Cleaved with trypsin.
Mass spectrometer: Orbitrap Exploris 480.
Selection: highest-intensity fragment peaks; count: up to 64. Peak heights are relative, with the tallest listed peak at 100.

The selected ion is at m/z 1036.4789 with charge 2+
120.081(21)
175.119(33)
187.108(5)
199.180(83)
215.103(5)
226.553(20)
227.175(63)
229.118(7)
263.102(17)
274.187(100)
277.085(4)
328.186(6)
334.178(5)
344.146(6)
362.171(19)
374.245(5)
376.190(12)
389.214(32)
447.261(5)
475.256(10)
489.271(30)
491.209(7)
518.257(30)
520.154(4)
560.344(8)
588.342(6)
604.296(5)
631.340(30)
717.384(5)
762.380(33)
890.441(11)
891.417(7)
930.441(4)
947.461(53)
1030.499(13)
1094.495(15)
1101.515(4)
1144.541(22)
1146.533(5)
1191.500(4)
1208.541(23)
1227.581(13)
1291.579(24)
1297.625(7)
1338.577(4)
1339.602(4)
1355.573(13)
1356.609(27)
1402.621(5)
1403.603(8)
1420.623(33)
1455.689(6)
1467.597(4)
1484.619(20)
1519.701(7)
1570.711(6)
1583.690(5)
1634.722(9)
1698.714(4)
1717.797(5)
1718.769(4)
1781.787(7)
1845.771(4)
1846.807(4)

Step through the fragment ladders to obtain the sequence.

A precursor at m/z 1036.4789 with charge 2+ means a neutral mass of 2070.943 Da.

From the C-terminus, the y series, with water plus one proton (19.018) as its origin:
y1 175.119: +156.101 = R
y2 274.187: +99.068 = V
y3 389.214: +115.027 = D
y4 518.257: +129.043 = E
y5 631.340: +113.083 = L/I
y6 762.380: +131.040 = M
y7 890.441: +128.061 = Q
y8 947.461: +57.020 = G
y9 1094.495: +147.034 = M(+15.99)
y10 1208.541: +114.046 = N
y11 1355.573: +147.032 = M(+15.99)
y12 1484.619: +129.046 = E
y13 1583.690: +99.071 = V
y14 1698.714: +115.024 = D
y15 1845.771: +147.057 = F
MH+ exceeds the last y ion by 226.18, corresponding to tentatively L/I + L/I

Reading from the N-terminal end, the b series starts at a proton (1.007):
b2 227.175: +226.168 = tentatively L/I + L/I
b3 374.245: +147.070 = F
b4 489.271: +115.026 = D
b5 588.342: +99.071 = V
b6 717.384: +129.042 = E

Putting the steps together: {226.168}FDVEM[Oxidation]NM[Oxidation]GQMLEDVR. This is not a full sequence. I and L are not distinguished.

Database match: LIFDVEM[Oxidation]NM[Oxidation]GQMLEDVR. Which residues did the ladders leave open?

226.168 = LI (calculated 226.168)
The whole peptide comes to 2070.942 Da, against 2070.943 measured.

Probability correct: 0.99
Peak labels: immonium F at 120.081, y1 at 175.119, int(DV-CO) at 187.108, a2 at 199.180, int(DV) at 215.103, b2 at 227.175, int(VE) at 229.118, int(FD) at 263.102, y2 at 274.187, int(EM[Oxidation]) at 277.085, int(DVE) at 344.146, int(FDV) at 362.171, b3 at 374.245, y3 at 389.214, int(IFDV) at 475.256, b4 at 489.271, y4 at 518.257, a5 at 560.344, b5 at 588.342, y5 at 631.340, b6 at 717.384, y6 at 762.380, y7 at 890.441, y8-NH3 at 930.441, y8 at 947.461, y9-CH4SO at 1030.499, y9 at 1094.495, y10-CH4SO at 1144.541, y10 at 1208.541, y11-CH4SO at 1291.579, y11 at 1355.573, y12-CH4SO at 1420.623, y12-NH3 at 1467.597, y12 at 1484.619, y13 at 1583.690, y14-CH4SO at 1634.722, y14 at 1698.714, y15-CH4SO at 1781.787, y15 at 1845.771